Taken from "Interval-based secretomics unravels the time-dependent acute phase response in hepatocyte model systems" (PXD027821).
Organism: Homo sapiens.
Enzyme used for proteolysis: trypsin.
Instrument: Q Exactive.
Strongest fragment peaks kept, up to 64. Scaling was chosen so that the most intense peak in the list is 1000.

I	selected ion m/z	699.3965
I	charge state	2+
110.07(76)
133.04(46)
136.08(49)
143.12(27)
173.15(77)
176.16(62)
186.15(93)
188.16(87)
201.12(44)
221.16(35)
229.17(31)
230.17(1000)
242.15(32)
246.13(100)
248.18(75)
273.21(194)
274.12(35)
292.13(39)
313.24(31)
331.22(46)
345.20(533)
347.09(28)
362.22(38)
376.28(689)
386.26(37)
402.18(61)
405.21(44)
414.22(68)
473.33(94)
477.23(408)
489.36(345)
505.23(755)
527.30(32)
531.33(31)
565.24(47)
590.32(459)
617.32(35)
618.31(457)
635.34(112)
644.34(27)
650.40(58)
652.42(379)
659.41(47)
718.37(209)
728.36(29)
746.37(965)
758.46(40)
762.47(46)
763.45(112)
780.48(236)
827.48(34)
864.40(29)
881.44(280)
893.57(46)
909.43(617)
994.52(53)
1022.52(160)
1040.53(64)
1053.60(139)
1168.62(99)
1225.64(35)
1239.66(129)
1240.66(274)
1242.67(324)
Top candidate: (tmt)-DC(cam)IQYIK(tmt) (almost certain, 99%)
Modifications: a TMT 6/10/11-plex tag on the N-terminus, carbamidomethylation on C2 and a TMT 6/10/11-plex tag on K7
Formula: C57[13C]8H106N12[15N]2O17S
Calculated monoisotopic mass: 1396.7790 Da
Mass error: -0.4 ppm
Matched intensity: 77%
Bonds covered: 6 of 6
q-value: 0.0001
From protein: Structural maintenance of chromosomes protein 1A (SMC1A, Q14683)
Position in protein: 555-561
Measured neutral mass: 1396.778 Da
Ions assigned:
| m/z | ion |
|---|---|
| 133.04 | imm(C(cam)) |
| 136.08 | imm(Y) |
| 230.17 | cleaved tag |
| 242.15 | internal IQ |
| 246.13 | internal C(cam)I-CO |
| 274.12 | internal C(cam)I |
| 292.13 | internal QY |
| 345.20 | b1+ |
| 376.28 | y1+ |
| 402.18 | internal C(cam)IQ |
| 405.21 | internal IQY |
| 477.23 | a2+ |
| 489.36 | y2+ |
| 505.23 | b2+ |
| 527.30 | y6++ |
| 565.24 | internal C(cam)IQY |
| 590.32 | a3+ |
| 618.31 | b3+ |
| 652.42 | y3+ |
| 718.37 | a4+ |
| 728.36 | b4-H2O+ |
| 746.37 | b4+ |
| 762.47 | y4-H2O+ |
| 763.45 | y4-NH3+ |
| 780.48 | y4+ |
| 881.44 | a5+ |
| 893.57 | y5+ |
| 909.43 | b5+ |
| 994.52 | a6+ |
| 1022.52 | b6+ |
| 1053.60 | y6+ |